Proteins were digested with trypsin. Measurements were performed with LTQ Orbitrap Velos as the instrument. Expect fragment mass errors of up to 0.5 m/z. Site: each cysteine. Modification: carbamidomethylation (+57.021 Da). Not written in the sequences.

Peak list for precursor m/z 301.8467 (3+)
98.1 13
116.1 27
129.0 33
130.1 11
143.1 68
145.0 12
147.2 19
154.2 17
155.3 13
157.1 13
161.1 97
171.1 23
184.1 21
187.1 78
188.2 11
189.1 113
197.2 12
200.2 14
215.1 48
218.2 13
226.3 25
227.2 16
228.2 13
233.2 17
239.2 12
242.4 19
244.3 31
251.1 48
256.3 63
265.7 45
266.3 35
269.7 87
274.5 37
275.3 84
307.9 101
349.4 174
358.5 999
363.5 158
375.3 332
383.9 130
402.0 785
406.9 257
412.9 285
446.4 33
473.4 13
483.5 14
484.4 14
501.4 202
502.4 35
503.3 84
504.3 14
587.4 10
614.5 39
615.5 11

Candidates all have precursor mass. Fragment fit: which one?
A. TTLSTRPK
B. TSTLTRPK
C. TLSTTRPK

Best fit: B

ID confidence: high
What each peak is:
129.0,y(1)-18
161.1,a(2)
171.1,b(2)-18
189.1,b(2)
226.3,y(2)-18
251.1,y(4)^2
307.9,y(5)^2
349.4,y(6)-18^2
358.5,y(6)^2
402.0,y(7)^2
501.4,y(4)
502.4,y(4) iso1
614.5,y(5)
615.5,y(5) iso1